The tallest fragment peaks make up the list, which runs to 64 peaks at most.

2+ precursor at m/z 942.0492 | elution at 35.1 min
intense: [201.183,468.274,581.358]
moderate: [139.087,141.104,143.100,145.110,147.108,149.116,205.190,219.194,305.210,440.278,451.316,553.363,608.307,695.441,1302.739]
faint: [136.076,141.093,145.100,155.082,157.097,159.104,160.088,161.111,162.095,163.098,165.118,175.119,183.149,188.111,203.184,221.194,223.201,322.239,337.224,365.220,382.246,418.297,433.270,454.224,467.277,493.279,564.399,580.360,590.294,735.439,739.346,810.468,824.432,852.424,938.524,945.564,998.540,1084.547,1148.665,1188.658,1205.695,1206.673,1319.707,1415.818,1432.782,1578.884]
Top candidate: (+304.21)-YLPGPLQDMLK(+304.21)
Certainty: 0.99
Alternative assignments: nothing close
Precursor error: -0.5 ppm
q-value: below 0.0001
Measured neutral mass: 1882.084 Da
Fragment matches: 451.316 -> y_1+ | 564.399 -> y_2+ | 695.441 -> y_3+ | 810.468 -> y_4+ | 938.524 -> y_5+ | 1148.665 -> y_7+ | 1205.695 -> y_8+ | 1302.739 -> y_9+ | 1415.818 -> y_10+ | 468.274 -> b_1+ | 581.358 -> b_2+ | 735.439 -> b_4+ | 945.564 -> b_6+ | 1188.658 -> b_8+ | 1319.707 -> b_9+ | 1432.782 -> b_10+ | 440.278 -> a_1+ | 553.363 -> a_2+ | 155.082 -> internal PG | 365.220 -> internal LPGP | 493.279 -> internal PGPLQ | 608.307 -> internal PGPLQD | 136.076 -> immonium Y | 305.210 -> intact tag

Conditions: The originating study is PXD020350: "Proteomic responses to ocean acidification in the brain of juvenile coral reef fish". The biological source of the sample is Acanthochromis polyacanthus. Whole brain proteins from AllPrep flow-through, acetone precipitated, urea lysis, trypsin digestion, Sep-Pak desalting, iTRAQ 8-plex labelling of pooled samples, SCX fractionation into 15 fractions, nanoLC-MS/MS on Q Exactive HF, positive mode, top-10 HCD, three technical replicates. Sample details: material: whole brain; time: juvenile, 5 weeks old; extract: protein, tryptic peptides, SCX fractionated; mixed channels: control and elevated CO2 (short-term, long-term, inter-generational) for sensitive and tolerant parental phenotypes. The digestion used trypsin. Instrument | Q Exactive HF.